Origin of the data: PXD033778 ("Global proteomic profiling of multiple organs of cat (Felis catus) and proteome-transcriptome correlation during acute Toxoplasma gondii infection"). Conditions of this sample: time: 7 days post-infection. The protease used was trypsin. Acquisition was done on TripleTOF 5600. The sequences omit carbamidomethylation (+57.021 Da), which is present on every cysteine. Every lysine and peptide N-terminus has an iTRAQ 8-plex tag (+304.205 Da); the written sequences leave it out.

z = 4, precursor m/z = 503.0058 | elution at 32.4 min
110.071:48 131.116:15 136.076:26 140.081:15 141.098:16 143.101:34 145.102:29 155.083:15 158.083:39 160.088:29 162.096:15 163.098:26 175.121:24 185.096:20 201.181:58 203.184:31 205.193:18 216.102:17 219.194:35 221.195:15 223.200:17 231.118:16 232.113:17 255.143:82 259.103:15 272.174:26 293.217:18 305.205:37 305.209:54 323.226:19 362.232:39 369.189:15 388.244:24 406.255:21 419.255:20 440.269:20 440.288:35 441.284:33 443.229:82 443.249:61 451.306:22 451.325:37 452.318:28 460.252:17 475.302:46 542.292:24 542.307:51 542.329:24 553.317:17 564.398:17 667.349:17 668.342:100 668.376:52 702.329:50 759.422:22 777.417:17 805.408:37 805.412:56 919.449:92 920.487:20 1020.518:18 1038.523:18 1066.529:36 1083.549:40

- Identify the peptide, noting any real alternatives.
  1. TFDHNFQLCVGNPR | 90%

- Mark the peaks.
  110.07 [immonium H]; 175.12 [y1]; 185.10 [y3-NH3++]; 255.14 [y2-NH3]; 272.17 [y2]; 305.21 [intact tag]; 369.19 [y3-NH3]; 406.26 [b1]; 443.23 [y4]; 542.31 [y5]; 702.33 [y6]; 777.42 [a4]; 805.41 [b4]; 919.45 [b5]; 1038.52 [a6]; 1066.53 [b6]

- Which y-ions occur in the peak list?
  y1, y2, y4, y5 and y6.

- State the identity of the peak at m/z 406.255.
  m/z 406.255 corresponds to b1, i.e. the first residue (T), charge 1+.

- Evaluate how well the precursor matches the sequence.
  The calculated m/z is 503.0046, so the error is +2.4 ppm.

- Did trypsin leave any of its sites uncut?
  It has none.